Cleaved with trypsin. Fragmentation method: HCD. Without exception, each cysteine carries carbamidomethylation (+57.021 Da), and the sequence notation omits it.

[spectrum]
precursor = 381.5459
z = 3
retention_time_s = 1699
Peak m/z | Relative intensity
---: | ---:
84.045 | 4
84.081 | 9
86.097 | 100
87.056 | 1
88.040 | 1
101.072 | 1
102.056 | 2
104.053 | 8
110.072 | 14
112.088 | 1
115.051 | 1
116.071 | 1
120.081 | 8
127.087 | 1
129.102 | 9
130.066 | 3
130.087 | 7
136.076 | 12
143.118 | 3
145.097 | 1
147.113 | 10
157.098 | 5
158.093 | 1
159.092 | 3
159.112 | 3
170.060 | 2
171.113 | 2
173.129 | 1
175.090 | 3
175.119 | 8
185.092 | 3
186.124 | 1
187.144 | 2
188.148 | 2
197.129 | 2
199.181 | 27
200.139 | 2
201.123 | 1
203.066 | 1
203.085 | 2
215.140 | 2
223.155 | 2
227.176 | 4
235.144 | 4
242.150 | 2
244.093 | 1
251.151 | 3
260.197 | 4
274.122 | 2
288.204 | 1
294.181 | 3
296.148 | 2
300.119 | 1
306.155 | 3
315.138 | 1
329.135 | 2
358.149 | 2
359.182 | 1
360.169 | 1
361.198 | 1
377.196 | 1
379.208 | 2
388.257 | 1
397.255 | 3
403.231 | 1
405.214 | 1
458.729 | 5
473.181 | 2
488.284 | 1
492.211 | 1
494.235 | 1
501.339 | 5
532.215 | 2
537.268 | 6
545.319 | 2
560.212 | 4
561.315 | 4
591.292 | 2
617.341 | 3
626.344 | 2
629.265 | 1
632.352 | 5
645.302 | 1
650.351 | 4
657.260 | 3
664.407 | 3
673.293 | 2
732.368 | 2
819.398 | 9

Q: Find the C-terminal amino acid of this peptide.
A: K (lysine).

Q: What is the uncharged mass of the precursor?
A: 1141.616 Da. Working: subtract the proton mass 1.00728 from the m/z, then multiply by 3.

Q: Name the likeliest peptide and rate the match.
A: LLPSDGYHIK, very high, 99%

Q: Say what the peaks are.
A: 147.113 = y(1); 260.197 = y(2); 397.255 = y(3); 617.341 = y(5); 732.368 = y(6); 819.398 = y(7); 458.729 = y(8)^2+; 306.155 = y(8)^3+; 227.176 = b(2); 129.102 = y(1)-H2O; 130.087 = y(1)-NH3; 199.181 = a(2); 157.098 = int. PS-CO; 185.092 = int. PS; 203.066 = int. SD; 223.155 = int. HI-CO; 251.151 = int. HI; 300.119 = int. PSD; 358.149 = int. GYH; 473.181 = int. DGYH; 657.260 = int. PSDGYH; 84.081 = imm(K-NH3); 86.097 = imm(L/I); 88.040 = imm(D); 110.072 = imm(H); 136.076 = imm(Y)